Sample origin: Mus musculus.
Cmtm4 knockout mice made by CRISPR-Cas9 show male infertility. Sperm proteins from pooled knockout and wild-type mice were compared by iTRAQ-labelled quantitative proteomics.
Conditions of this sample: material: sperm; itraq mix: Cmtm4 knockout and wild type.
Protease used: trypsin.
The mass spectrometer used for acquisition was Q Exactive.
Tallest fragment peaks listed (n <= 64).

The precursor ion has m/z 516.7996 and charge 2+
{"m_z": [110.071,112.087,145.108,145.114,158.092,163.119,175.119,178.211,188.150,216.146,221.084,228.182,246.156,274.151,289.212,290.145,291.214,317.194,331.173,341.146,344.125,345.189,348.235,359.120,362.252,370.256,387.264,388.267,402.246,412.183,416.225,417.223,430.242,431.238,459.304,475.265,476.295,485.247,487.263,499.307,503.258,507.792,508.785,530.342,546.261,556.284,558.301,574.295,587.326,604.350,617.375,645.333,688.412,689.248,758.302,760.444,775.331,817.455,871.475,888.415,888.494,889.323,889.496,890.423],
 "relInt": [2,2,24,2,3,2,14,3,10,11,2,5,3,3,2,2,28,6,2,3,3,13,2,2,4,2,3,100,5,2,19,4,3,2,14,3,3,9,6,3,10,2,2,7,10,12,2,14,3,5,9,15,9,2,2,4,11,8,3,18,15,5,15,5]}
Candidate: [iTRAQ4plex]-AEAAASPK[iTRAQ4plex] 99%
PTMs: an iTRAQ 4-plex tag on the N-terminus and an iTRAQ 4-plex tag on K8 | Theoretical neutral mass: 1031.5855 Da | Precursor error: -0.8 ppm | Explained intensity: 51% | Backbone bonds with an ion: 7 of 7 | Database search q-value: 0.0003 | Protein match: Coiled-coil domain-containing protein 8 homolog (Ccdc8, D3YZV8) | Position in protein: 528-535 | Species: Mus musculus | Residues the ladder does not order: none
Marked peaks:
mz,ion
145.108,intact tag
188.150,a1
216.146,b1
291.214,y1
317.194,a2
345.189,b2
370.256,y2-H2O
388.267,y2
416.225,b3
487.263,b4
507.792,precursor-H2O++
558.301,b5
617.375,y5
645.333,b6
688.412,y6
817.455,y7